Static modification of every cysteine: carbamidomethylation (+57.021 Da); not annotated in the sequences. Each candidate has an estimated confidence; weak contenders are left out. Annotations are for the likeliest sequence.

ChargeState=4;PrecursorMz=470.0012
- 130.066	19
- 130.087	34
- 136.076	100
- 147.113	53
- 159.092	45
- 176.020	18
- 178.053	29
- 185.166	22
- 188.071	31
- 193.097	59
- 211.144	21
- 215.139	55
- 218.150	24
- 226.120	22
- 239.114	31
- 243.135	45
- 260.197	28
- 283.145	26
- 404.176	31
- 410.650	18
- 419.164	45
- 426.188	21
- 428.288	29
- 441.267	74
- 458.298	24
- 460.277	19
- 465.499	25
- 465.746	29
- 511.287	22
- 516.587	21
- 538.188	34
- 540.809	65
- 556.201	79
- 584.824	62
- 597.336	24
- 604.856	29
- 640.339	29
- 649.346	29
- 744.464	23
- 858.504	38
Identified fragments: y1+ +K = 147.113; y2+ +A = 218.150; y4+ +EL = 460.277; y5+ +H = 597.336; y9++ = 540.809; y10++ +K = 604.856; y11+++ +L = 441.267; b2+ +HT = 239.114; b5+ +SDD = 556.201; y1-NH3+ = 130.087; b5-H2O+ = 538.188; parent-H2O++++ = 465.499; parent-NH3++++ = 465.746
Sequence: HTSDDLKLEQLHELAK
Match confidence: 0.99
Also possible: none found
PTMs: none
Share of listed intensity explained: 36%
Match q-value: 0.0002
Protein: rDNA transcriptional regulator POL5 (POL5, P39985)
Precursor neutral mass: 1875.976 Da

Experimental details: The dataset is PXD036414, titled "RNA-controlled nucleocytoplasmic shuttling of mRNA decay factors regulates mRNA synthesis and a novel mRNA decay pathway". Sample: Saccharomyces cerevisiae. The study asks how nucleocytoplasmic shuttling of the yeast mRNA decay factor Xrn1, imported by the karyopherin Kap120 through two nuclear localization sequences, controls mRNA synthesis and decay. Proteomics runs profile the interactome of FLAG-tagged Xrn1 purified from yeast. The sample: treatment: anti-FLAG pull-down (bait Xrn1-FLAG); extract: SDS-PAGE in-gel tryptic digest. Peptides were produced with trypsin as the protease. For these measurements the instrument was Q Exactive and fragmentation was done by HCD.